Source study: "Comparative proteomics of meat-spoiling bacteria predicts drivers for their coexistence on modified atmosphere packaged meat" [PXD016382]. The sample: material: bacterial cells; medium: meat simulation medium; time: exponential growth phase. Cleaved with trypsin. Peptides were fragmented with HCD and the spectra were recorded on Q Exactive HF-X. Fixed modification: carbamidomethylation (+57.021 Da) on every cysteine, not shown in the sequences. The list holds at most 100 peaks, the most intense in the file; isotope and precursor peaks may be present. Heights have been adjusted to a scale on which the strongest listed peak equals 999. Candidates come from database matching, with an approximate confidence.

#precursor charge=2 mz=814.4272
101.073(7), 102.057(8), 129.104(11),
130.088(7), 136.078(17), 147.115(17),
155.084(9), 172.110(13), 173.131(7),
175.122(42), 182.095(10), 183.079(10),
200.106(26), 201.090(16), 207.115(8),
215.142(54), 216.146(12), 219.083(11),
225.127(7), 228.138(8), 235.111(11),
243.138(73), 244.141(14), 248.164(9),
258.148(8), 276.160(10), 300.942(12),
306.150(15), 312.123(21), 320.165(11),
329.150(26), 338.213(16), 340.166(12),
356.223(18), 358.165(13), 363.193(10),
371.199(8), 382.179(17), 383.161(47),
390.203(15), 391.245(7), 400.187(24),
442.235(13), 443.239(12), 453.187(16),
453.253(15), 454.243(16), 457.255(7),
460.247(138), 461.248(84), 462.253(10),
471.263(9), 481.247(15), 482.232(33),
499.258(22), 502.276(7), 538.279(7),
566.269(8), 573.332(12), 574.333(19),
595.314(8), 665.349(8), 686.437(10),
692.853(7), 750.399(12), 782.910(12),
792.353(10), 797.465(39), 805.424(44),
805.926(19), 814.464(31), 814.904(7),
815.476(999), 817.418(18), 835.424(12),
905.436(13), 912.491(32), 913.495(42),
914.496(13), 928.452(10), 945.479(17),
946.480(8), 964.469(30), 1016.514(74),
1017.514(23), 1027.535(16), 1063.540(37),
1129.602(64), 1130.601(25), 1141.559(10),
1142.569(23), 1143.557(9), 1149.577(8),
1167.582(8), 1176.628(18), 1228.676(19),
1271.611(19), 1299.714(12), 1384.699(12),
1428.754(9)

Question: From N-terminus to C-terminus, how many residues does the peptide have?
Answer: 15 residues long.

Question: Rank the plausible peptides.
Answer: QAEAVIAQNELANEK
Reliability: 99%
Lower-ranked matches: none in contention

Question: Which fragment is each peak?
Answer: 1016.514 [y9], 1129.602 [y10], 383.161 [b4-NH3], 805.424 [precursor-H2O++], 482.232 [b5-NH3], 200.106 [b2], 329.150 [b3], 1130.601 [y10 isotope], 400.187 [b4], 1017.514 [y9 isotope], 499.258 [b5], 312.123 [b3-NH3], 1228.676 [y11], 574.333 [y5], 805.926 [precursor-H2O++ isotope], 817.418 [y7], 147.115 [y1], 382.179 [b4-H2O], 945.479 [y8], 390.203 [y3], 481.247 [b5-H2O], 172.110 [a2], 1299.714 [y12], 750.399 [y14++], 129.104 [y1-H2O], 928.452 [y8-NH3], 276.160 [y2], 182.095 [b2-H2O], 183.079 [b2-NH3], 471.263 [a5], 1428.754 [y13], 258.148 [y2-H2O], 595.314 [b6-NH3], 371.199 [internal-AEAV], 102.057 [immonium E], 946.480 [y8 isotope], 130.088 [y1-NH3], 101.073 [a1]

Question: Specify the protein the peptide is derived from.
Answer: DUF1617 domain-containing protein (CNY62_02405, A0A1D2LTP6, Brochothrix thermosphacta), residues 82 to 96.